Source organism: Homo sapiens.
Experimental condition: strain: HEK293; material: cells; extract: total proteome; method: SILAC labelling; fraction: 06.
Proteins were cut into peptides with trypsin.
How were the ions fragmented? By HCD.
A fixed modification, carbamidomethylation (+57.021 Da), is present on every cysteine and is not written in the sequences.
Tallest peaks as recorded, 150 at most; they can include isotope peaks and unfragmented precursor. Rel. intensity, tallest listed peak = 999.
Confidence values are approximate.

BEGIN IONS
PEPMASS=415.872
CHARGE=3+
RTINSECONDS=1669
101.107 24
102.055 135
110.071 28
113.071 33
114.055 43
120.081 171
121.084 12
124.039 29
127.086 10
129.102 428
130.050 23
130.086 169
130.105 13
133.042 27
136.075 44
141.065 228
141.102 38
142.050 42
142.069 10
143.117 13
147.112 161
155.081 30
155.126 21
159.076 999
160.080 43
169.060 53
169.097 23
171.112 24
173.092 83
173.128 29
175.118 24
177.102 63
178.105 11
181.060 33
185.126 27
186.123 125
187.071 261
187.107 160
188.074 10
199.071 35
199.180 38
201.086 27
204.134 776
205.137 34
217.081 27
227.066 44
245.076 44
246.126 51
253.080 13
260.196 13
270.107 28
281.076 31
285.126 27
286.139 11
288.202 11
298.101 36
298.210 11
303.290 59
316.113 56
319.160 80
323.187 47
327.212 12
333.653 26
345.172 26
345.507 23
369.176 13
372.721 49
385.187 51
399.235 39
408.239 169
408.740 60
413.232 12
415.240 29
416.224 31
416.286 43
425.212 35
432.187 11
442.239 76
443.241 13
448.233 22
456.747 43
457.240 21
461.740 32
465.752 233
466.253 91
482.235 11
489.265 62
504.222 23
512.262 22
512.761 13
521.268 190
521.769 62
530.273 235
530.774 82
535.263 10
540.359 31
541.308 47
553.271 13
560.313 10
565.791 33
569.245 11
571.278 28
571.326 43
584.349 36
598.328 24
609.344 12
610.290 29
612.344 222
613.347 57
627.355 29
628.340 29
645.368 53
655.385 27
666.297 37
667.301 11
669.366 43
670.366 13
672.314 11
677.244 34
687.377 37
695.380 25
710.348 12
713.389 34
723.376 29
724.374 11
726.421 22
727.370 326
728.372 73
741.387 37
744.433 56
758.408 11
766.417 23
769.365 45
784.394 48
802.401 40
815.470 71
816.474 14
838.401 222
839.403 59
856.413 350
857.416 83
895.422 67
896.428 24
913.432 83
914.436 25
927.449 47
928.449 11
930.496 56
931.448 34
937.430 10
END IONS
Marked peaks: 147.112 -> y1, 204.134 -> y2, 319.160 -> y3, 489.265 -> y5, 645.368 -> y6, 323.187 -> y6++, 744.433 -> y7, 372.721 -> y7++, 815.470 -> y8, 408.239 -> y8++, 930.496 -> y9, 465.752 -> y9++, 530.273 -> y10++, 565.791 -> y11++, 187.071 -> b2, 316.113 -> b3, 927.449 -> b9, 129.102 -> y1-H2O, 130.086 -> y1-NH3, 186.123 -> y2-H2O, 187.107 -> y2-NH3, 627.355 -> y6-H2O, 628.340 -> y6-NH3, 726.421 -> y7-H2O, 399.235 -> y8-H2O++, 456.747 -> y9-H2O++, 457.240 -> y9-NH3++, 521.268 -> y10-H2O++, 169.060 -> b2-H2O, 298.101 -> b3-H2O, 159.076 -> a2, 143.117 -> AV-CO internal, 171.112 -> AV internal, 173.092 -> AE-CO internal, 201.086 -> AE internal, 217.081 -> ED-CO internal, 227.066 -> ED-H2O internal, 245.076 -> ED internal, 286.139 -> DAV internal, 327.212 -> AVR internal, 442.239 -> DAVR internal, 101.107 -> Imm-K, 102.055 -> Imm-E, 130.105 -> y1-H2O iso1, 160.080 -> a2 iso1, 188.074 -> b2 iso1, 205.137 -> y2 iso1, 408.740 -> y8++ iso1, 443.241 -> DAVR internal iso1, 466.253 -> y9++ iso1, 521.769 -> y10-H2O++ iso1, 530.774 -> y10++ iso1, 816.474 -> y8 iso1, 928.449 -> b9 iso1
Best match: DAEDAVRGLDGK
Estimated probability: 99%
Next best: none close
Monoisotopic mass: 1244.5997 Da | Matched intensity: 58% | Bond coverage: 10 of 11 | Protein match: Serine/arginine-rich splicing factor 7 (SRSF7, Q16629) | Neutral mass: 1244.594 Da | Order taken from the database: G8-L9